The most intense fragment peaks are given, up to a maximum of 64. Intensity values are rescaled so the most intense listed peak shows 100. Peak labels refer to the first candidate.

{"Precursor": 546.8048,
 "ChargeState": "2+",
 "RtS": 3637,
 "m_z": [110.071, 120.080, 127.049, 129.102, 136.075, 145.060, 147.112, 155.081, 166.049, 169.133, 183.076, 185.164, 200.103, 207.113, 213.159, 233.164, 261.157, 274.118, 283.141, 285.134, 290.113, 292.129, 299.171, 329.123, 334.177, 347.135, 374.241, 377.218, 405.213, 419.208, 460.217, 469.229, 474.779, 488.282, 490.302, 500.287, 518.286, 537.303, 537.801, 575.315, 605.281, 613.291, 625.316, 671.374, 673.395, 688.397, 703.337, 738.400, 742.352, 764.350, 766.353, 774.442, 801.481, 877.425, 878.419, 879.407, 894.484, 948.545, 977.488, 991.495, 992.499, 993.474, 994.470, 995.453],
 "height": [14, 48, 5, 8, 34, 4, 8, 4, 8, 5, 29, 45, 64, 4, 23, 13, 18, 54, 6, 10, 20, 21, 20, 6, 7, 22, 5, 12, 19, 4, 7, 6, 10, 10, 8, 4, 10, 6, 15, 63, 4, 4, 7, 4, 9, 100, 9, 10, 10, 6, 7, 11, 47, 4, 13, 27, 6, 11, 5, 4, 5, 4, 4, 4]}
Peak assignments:
120.08: immonium F
127.05: b2-H2O
129.10: y1-H2O
145.06: b2
147.11: y1
261.16: y2
274.12: b3-H2O
292.13: b3
374.24: y3
377.22: a4
405.21: b4
474.78: y8 2+
488.28: y4
500.29: b5-H2O
537.80: parent-H2O 2+
575.32: y5
671.37: y6-NH3
688.40: y6
801.48: y7
948.55: y8
Possible sequences: {"GSFLLSNLNK": 0.99}
Modifications: none; Calculated monoisotopic mass: 1091.5975 Da; Precursor mass error: -2.3 ppm; Backbone bonds with an ion: 8 of 9; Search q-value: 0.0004; Measured neutral mass: 1091.595 Da; Order not shown by the fragments: G1-S2

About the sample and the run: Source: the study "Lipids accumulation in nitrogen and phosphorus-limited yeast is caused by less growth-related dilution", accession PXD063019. The study covers Yarrowia lipolytica and Rhodotorula toruloides. Recorded for this sample: strain: IFO0880; material: cells; method: label-free data-dependent acquisition, Orbitrap Fusion Lumos. The proteins had been digested by trypsin. Which fragmentation method? HCD.